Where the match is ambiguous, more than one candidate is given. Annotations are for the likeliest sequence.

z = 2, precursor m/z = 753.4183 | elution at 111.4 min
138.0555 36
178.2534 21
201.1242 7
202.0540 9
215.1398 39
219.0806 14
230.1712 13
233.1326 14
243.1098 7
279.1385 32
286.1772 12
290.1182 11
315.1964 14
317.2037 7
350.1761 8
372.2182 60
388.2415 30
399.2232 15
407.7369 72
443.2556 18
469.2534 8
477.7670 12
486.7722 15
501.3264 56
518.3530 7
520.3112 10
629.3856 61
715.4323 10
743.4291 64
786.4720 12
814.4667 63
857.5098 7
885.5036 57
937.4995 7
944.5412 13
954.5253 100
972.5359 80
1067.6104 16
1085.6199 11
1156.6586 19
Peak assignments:
279.1385 y2
350.1761 y3
317.2037 b1
388.2415 b2
501.3264 b3
629.3856 b4
743.4291 b5
814.4667 b6
885.5036 b7
972.5359 b8
1085.6199 b9
1156.6586 b10
215.1398 y2-CH4SO
286.1772 y3-CH4SO
954.5253 b8-H2O
1067.6104 b9-H2O
715.4323 a5
786.4720 a6
857.5098 a7
944.5412 a8
201.1242 internal SI
219.0806 internal AM[Oxidation]
243.1098 internal QN
290.1182 internal AAM[Oxidation]
230.1712 cleaved tag
Proposed peptide: [TMT6plex]-SALQNAASIAAM[Oxidation]L (secure, 99%)
Mods: a TMT 6/10/11-plex tag on the N-terminus and oxidation on M12
Molecular formula: C61[13C]4H113N16[15N]O21S
Error: +6.5 ppm
Share of listed intensity explained: 70%
Backbone bonds with an ion: 11 of 12
Protein match: Chaperonin GroEL (groEL, B8FNT7)

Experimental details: The sample originates from Desulfitobacterium hafniense DCB-2. Sample conditions: strain: DCB-2; material: cells; extract: OFF-Gel peptide fraction; fraction: 07. Digestion of the proteins employed trypsin. Which instrument and fragmentation? Orbitrap Fusion Lumos and HCD.